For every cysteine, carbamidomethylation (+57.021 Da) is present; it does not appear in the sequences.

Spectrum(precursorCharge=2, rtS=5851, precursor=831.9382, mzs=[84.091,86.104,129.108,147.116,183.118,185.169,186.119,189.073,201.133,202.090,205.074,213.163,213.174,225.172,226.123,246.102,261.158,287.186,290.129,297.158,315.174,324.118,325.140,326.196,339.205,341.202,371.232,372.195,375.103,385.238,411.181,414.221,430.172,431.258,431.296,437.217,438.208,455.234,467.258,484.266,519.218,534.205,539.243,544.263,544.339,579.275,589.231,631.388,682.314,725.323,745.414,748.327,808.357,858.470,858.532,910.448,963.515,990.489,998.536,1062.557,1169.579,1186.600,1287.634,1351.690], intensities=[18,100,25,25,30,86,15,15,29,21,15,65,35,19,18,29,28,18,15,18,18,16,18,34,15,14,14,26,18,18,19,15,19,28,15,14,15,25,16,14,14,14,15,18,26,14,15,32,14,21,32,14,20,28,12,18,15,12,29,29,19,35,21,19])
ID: IVVTGMGM(ox)INSLGLNK [0.85] or IVVTGM(ox)GMINSLGLNK [0.15]
Mods: oxidation on M8; Molecular formula: C71H127N19O22S2; Calculated monoisotopic mass: 1661.8844 Da; Precursor mass error: -13.6 ppm
Matched peaks, taking the likeliest candidate: 147.116 (y1), 261.158 (y2), 431.258 (y4), 544.339 (y5), 631.388 (y6), 745.414 (y7), 858.532 (y8), 1062.557 (y10), 1351.690 (y13), 213.163 (b2), 414.221 (y4-NH3), 185.169 (a2), 297.158 (INS-H2O internal), 315.174 (INS internal), 371.232 (SLGL internal), 372.195 (NSLG internal)

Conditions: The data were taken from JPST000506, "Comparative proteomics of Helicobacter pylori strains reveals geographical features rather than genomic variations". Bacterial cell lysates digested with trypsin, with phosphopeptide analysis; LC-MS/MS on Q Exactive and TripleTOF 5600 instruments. Sample conditions: organism: Helicobacter pylori. Digestion of the proteins employed trypsin.